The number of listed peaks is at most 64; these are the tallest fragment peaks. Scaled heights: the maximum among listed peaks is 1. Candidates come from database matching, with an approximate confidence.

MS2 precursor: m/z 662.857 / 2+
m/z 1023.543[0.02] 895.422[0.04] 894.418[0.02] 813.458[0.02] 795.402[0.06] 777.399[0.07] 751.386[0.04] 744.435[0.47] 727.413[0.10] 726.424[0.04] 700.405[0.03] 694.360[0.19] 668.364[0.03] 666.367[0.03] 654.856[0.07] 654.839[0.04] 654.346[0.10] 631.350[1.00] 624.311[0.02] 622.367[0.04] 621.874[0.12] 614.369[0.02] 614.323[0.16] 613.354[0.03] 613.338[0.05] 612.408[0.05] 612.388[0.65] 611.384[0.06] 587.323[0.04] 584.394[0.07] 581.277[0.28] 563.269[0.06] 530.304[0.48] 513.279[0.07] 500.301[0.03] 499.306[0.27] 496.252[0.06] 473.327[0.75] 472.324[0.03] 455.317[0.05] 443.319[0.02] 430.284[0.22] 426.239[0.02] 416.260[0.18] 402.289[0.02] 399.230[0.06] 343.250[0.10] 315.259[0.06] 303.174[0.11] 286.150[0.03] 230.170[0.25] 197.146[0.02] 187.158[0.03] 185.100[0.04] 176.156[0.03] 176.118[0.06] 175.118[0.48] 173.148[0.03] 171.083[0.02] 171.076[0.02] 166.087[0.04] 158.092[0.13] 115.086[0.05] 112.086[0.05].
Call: (+229.16)-ISC(+47.98)ITNLQR
Probability correct: 90%
PTMs: a TMT 6/10/11-plex tag on the N-terminus and trioxidation on C3
Elemental formula: C51[13C]4H98N15[15N]O19S
Theoretical neutral mass: 1323.7019 Da
Backbone bonds with an ion: 8 of 8
Explained peaks:
ion	m/z
y1	175.118
y2	303.174
y3	416.260
y4	530.304
y5	631.350
y6	744.435
y7	895.422
b1	343.250
b2	430.284
b3	581.277
b4	694.360
b5	795.402
y1-17	158.092
y2-17	286.150
y3-17	399.230
y4-17	513.279
y5-18	613.338
y5-17	614.323
y6-18	726.424
y6-17	727.413
b3-18	563.269
b5-18	777.399
a1	315.259
a2	402.289
a4	666.367
parent-17(2+)	654.346
R-17 immonium	112.086
whole tag	230.170

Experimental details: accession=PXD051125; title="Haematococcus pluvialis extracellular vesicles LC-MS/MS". For digestion, trypsin was used.